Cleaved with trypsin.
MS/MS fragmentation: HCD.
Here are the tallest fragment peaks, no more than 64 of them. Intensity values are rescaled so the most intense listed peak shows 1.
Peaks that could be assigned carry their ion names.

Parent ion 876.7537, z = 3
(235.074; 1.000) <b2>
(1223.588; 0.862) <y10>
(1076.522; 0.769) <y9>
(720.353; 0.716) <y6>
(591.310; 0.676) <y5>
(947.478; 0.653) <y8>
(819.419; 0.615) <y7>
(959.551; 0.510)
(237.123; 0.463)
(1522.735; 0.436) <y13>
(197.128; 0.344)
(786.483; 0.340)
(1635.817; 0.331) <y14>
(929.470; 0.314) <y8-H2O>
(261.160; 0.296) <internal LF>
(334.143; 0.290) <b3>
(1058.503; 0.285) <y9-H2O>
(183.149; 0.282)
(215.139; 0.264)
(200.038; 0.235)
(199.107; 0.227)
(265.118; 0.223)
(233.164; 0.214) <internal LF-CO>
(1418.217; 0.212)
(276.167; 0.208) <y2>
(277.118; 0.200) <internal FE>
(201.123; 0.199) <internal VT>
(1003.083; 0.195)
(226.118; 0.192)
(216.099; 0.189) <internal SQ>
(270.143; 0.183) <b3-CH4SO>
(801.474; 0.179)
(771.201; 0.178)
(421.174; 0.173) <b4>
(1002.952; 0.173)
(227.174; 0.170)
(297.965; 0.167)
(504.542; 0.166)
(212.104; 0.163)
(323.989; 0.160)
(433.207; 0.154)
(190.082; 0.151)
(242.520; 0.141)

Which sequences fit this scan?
{"SM[Oxidation]VSGGDSQKLDALFEQVESEVTR": 0.99}